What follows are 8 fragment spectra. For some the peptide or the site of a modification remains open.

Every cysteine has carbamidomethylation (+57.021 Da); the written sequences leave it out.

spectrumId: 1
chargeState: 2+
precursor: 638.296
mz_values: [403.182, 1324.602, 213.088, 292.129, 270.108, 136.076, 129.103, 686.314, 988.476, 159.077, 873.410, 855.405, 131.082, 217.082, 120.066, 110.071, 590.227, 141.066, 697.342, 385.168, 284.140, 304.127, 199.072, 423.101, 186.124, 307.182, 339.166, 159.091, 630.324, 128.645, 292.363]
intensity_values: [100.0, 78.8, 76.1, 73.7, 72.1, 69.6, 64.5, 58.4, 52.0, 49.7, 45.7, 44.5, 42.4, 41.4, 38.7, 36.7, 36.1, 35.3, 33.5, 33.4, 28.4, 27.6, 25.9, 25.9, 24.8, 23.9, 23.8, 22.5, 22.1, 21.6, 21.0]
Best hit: ASESSKPWPDAT [strong]
Theoretical neutral mass: 1274.5779 Da | Share of listed intensity explained: 57% | Protein's organism: Homo sapiens | Observed mass: 1274.577 Da
Assignments: y1 = 120.07, a2 = 131.08, b2-H2O = 141.07, b2 = 159.08, immonium W = 159.09, SE-H2O internal = 199.07, PD internal = 213.09, SE internal = 217.08, b3-H2O = 270.11, PW internal = 284.14, y4-H2O = 385.17, y4 = 403.18, y6 = 686.31, b8-H2O = 855.41, b8 = 873.41, y9 = 988.48

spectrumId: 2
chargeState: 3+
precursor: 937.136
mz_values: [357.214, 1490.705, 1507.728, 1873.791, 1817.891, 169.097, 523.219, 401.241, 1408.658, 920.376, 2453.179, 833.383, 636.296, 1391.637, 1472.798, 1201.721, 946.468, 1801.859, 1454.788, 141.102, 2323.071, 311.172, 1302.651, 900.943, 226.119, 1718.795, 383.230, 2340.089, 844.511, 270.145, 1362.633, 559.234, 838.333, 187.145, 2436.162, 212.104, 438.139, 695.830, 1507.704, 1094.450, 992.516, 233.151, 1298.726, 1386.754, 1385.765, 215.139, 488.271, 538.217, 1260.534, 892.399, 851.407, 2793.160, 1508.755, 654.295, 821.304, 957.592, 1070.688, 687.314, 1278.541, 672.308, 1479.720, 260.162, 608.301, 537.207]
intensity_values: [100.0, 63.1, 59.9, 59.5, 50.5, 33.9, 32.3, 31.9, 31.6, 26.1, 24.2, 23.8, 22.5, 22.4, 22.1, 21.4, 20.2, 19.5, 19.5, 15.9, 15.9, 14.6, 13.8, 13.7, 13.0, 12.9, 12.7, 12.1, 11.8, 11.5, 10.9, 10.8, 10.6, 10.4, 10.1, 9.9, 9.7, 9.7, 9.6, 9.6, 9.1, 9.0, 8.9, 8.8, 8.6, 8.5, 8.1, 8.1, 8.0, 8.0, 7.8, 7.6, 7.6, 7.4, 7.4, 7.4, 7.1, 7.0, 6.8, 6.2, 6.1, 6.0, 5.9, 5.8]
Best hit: QGPPHINHDDPSLVPNVPYFDLPAGL [strong]
Theoretical neutral mass: 2808.3871 Da | Share of listed intensity explained: 54% | Protein's organism: Homo sapiens | Observed mass: 2808.386 Da
Assignments: PA-CO internal = 141.10, PA internal = 169.10, PN internal = 212.10, PAG internal = 226.12, y3 = 260.16, VPN internal = 311.17, y4 = 357.21, PYFD internal = 523.22, b13-H2O²⁺ = 695.83, b16-NH3²⁺ = 851.41, b17-NH3²⁺ = 900.94, y9 = 992.52, b10-NH3 = 1094.45, b12-NH3 = 1278.54, y12 = 1302.65, b13-NH3 = 1391.64, b13 = 1408.66, b14-NH3 = 1490.71, b14 = 1507.73, b16 = 1718.80, b17 = 1817.89, b21-NH3 = 2323.07, b21 = 2340.09, b22-NH3 = 2436.16, b22 = 2453.18

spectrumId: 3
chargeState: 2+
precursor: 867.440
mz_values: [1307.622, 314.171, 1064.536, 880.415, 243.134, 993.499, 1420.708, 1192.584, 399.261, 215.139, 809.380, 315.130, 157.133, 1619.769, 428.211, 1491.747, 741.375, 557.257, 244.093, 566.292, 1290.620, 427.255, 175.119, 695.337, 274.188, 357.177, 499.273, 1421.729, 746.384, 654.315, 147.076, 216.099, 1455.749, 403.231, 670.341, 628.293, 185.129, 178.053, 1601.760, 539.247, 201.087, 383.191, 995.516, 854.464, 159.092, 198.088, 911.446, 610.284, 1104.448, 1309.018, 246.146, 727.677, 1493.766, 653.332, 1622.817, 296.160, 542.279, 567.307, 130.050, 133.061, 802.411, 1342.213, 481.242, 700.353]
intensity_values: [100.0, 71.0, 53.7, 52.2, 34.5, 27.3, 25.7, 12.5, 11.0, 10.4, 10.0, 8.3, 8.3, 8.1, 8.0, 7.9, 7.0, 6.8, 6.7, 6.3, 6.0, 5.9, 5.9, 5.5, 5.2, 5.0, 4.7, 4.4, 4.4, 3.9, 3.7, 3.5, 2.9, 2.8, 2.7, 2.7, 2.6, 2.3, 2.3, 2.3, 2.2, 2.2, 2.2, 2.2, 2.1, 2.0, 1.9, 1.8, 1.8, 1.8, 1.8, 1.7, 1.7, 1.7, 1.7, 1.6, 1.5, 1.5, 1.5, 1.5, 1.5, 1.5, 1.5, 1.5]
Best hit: IEAIN(deam)QAIANEYEVR [very strong]
Theoretical neutral mass: 1732.8632 Da | Share of listed intensity explained: 84% | Protein's organism: Homo sapiens | Observed mass: 1732.865 Da
Assignments: AI-CO internal = 157.13, y1 = 175.12, AI internal = 185.13, EA internal = 201.09, a2 = 215.14, N(deam)Q-CO internal = 216.10, b2 = 243.13, N(deam)Q internal = 244.09, y2 = 274.19, b3-H2O = 296.16, b3 = 314.17, N(deam)QA internal = 315.13, IN(deam)Q internal = 357.18, a4 = 399.26, y3 = 403.23, b4 = 427.26, AIN(deam)Q internal = 428.21, b5 = 542.28, y4 = 566.29, y11²⁺ = 654.32, b6 = 670.34, y5 = 695.34, b7 = 741.38, y6 = 809.38, b8 = 854.46, y7 = 880.42, y8 = 993.50, y9 = 1064.54, y11 = 1307.62, y12 = 1420.71, y13 = 1491.75

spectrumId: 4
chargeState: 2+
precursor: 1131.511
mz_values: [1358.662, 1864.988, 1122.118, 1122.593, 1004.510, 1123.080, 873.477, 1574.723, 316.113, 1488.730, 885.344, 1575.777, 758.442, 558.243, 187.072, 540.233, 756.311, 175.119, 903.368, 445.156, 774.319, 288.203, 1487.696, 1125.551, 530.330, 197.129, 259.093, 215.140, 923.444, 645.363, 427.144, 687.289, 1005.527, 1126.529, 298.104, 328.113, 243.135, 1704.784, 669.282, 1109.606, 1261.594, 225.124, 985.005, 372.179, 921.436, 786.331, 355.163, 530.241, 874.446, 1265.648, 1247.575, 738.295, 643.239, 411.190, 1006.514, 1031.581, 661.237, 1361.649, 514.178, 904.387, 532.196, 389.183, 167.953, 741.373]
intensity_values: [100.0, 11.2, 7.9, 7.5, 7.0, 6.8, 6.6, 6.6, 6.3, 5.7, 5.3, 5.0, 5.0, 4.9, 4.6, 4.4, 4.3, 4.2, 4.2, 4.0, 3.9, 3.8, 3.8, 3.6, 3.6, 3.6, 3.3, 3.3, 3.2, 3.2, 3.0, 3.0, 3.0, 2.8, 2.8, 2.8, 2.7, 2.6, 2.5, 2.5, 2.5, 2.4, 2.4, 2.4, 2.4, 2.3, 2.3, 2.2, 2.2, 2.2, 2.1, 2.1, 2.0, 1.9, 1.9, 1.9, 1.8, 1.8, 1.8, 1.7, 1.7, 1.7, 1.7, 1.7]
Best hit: ELEGEESEPQEMDIDEILR via the M+1 peak [very strong]
Theoretical neutral mass: 2260.0053 Da | Share of listed intensity explained: 66% | Protein's organism: Homo sapiens | Observed mass: 2261.007 Da (M+1 peak)
Assignments: y1 = 175.12, EG internal = 187.07, a2 = 215.14, b2-H2O = 225.12, b2 = 243.14, EE internal = 259.09, y2 = 288.20, EGE-H2O internal = 298.10, EGE internal = 316.11, EPQ internal = 355.16, b3 = 372.18, b4-H2O = 411.19, EGEE internal = 445.16, y4 = 530.33, b5-H2O = 540.23, b5 = 558.24, y5 = 645.36, b6-H2O = 669.28, b6 = 687.29, b7-H2O = 756.31, y6 = 758.44, b7 = 774.32, y7 = 873.48, b8-H2O = 885.34, b8 = 903.37, y8 = 1004.51, y10 = 1261.59, y11 = 1358.66, y12 = 1487.70, y13 = 1574.72

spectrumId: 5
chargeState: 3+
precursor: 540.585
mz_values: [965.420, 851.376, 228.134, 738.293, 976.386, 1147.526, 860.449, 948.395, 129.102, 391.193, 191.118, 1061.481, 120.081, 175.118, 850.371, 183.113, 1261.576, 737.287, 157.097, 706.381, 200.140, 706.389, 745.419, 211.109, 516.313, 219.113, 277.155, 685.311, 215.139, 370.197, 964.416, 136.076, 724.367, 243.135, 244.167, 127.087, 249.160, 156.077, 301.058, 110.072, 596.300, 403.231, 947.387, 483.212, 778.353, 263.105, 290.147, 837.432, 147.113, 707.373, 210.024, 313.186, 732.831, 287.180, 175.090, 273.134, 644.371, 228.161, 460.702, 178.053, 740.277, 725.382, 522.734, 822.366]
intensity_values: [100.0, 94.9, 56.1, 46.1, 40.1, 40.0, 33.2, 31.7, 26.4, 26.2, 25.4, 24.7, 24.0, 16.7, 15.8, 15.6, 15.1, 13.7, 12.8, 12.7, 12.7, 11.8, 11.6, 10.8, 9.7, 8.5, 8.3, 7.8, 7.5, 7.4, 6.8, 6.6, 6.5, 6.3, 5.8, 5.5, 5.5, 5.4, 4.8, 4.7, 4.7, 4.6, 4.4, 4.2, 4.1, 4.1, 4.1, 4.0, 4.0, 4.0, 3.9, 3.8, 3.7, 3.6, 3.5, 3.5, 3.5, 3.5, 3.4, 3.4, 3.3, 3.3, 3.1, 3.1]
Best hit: GVAMNPVEHPFGGGNH [weak]
Observed mass: 1618.733 Da
Assignments: immonium H = 110.07, immonium F = 120.08, a2 = 129.10, y1 = 156.08, b2 = 157.10, a3 = 200.14, b3 = 228.13, y7 = 685.31, b15²⁺ = 732.83, y8 = 822.37, y11 = 1147.53, y12 = 1261.58

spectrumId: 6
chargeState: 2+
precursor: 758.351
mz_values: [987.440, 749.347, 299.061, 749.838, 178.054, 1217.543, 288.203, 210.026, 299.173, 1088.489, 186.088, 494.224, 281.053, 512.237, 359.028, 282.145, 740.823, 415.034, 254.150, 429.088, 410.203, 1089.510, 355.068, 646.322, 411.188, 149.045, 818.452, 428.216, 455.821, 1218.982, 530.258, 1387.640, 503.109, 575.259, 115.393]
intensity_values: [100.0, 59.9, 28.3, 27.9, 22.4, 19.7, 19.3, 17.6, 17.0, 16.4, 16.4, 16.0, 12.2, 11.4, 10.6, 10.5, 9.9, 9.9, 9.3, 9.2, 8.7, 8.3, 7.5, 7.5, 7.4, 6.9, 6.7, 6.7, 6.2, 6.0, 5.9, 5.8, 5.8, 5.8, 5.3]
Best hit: QGIETPEDQN(deam)DLR [strong]; or QGIETPEDQ(deam)NDLR [very weak]
The doubt is over which residue is modified.
Theoretical neutral mass: 1514.6849 Da | Share of listed intensity explained: 64% | Protein's organism: Homo sapiens | Observed mass: 1514.687 Da
Assignments for the leading candidate: b2 = 186.09, b3-NH3 = 282.15, y2 = 288.20, b3 = 299.17, b4-H2O = 410.20, b4-NH3 = 411.19, b4 = 428.22, y8²⁺ = 494.22, b5-NH3 = 512.24, y5 = 646.32, p-H2O²⁺ = 749.35, p-NH3²⁺ = 749.84, y8 = 987.44, y9 = 1088.49, y10 = 1217.54, y12 = 1387.64

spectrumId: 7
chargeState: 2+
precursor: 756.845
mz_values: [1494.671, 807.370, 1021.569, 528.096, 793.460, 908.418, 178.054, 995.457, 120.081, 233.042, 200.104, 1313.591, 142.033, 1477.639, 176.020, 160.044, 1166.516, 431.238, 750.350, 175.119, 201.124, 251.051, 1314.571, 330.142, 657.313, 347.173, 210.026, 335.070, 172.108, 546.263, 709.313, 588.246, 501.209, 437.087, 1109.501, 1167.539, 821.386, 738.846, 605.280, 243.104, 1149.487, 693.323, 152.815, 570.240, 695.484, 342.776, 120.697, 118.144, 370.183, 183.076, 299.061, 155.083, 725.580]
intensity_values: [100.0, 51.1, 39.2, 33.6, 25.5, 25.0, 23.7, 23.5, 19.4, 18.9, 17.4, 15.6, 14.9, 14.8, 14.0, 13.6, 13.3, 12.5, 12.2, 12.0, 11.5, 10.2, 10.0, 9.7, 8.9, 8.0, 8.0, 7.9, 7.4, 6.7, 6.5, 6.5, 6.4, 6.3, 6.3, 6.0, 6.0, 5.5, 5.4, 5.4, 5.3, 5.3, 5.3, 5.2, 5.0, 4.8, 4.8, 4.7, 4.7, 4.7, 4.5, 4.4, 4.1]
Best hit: QAFGNSTGGFDGQAR [very strong]
Theoretical neutral mass: 1511.6753 Da | Share of listed intensity explained: 37% | Protein's organism: Homo sapiens | Observed mass: 1511.675 Da
Assignments: immonium F = 120.08, a2 = 172.11, y1 = 175.12, b2-NH3 = 183.08, b2 = 200.10, b3-NH3 = 330.14, b3 = 347.17, y4 = 431.24, b5-NH3 = 501.21, y5 = 546.26, b6-NH3 = 588.25, y7 = 750.35, y8 = 807.37, y9 = 908.42, y10 = 995.46, y11 = 1109.50, y12-NH3 = 1149.49, y12 = 1166.52, y13 = 1313.59

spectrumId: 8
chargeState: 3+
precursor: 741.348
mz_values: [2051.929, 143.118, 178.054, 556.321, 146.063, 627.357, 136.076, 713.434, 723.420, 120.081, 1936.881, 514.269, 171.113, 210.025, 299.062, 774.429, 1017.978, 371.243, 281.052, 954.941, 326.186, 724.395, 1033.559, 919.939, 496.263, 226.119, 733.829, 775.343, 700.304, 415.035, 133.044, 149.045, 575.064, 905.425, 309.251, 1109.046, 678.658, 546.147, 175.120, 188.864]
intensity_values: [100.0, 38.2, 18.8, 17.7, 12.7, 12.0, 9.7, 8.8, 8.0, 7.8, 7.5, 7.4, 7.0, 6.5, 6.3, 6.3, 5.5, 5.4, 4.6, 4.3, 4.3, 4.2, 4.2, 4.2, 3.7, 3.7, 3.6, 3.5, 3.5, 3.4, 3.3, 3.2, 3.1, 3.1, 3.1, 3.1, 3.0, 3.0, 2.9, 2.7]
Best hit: GLN(deam)GACSVHEYTGTFAGQPVR [strong]
Theoretical neutral mass: 2221.0222 Da | Share of listed intensity explained: 62% | Protein's organism: Homo sapiens | Observed mass: 2221.022 Da
Assignments: immonium F = 120.08, immonium C(cam) = 133.04, immonium Y = 136.08, a2 = 143.12, b2 = 171.11, y1 = 175.12, QP internal = 226.12, y3 = 371.24, y5 = 556.32, y6 = 627.36, y7 = 774.43, y10 = 1033.56, y18 = 1936.88, y19 = 2051.93

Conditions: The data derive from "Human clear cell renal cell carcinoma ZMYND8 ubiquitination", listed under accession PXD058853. This sample is of Homo sapiens origin. The peptides result from digestion with trypsin. Instrument = LTQ Orbitrap Elite. Fragment peaks have been charge-reduced to 1+ wherever their charge could be determined.